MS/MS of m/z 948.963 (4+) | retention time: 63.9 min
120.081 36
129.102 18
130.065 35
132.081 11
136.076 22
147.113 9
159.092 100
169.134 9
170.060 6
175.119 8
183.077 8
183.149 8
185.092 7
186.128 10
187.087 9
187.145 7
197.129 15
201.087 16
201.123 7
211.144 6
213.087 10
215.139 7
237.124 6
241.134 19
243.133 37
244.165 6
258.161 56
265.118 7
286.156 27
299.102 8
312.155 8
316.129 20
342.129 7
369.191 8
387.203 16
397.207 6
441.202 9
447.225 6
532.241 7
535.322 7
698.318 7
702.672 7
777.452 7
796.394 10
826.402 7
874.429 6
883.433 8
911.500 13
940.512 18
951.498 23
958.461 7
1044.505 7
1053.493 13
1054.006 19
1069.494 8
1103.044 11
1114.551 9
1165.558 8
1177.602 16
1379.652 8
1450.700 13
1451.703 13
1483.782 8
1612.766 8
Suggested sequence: unassigned

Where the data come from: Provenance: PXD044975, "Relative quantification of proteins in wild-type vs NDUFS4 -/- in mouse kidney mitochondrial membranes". Sample source (organism): Mus musculus. Sample conditions: material: kidney mitochondrial membranes; genotype: wild type; health: healthy; time: age 4-5 weeks. The protease used was trypsin. The instrument in this experiment was Q Exactive HF; ions were fragmented by HCD.